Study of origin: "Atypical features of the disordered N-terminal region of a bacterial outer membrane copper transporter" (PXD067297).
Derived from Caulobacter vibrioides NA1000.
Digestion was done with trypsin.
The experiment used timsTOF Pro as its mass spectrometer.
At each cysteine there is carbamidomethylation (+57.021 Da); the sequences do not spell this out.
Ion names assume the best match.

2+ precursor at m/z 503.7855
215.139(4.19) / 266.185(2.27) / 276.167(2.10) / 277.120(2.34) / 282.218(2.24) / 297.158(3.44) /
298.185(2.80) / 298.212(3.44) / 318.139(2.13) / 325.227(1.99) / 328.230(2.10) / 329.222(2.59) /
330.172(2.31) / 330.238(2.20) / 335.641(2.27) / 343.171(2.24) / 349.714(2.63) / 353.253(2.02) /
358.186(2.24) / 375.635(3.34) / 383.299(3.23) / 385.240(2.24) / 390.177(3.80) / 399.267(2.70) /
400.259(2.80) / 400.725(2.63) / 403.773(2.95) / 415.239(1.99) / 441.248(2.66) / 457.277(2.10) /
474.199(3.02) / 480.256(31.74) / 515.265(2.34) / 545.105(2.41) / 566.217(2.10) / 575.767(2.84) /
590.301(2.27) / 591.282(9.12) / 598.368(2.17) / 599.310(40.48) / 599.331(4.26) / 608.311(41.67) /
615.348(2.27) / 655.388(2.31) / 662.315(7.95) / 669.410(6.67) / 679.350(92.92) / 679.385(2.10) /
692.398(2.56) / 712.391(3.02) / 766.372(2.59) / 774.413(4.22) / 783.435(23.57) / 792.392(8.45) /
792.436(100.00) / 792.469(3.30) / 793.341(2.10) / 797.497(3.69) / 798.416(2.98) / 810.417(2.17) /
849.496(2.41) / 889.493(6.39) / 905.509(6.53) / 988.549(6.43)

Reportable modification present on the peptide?
Negative.

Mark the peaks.
m/z 480.26: y4
m/z 608.31: y5 +Q
m/z 679.35: y6 +A
m/z 792.44: y7 +L
m/z 905.51: y8 +L
m/z 215.14: b2 +TL
m/z 590.30: y5-H2O
m/z 591.28: y5-NH3
m/z 298.21: internal LLA

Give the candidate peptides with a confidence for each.
TLLAQSFAR, probability 0.99

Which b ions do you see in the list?
b2.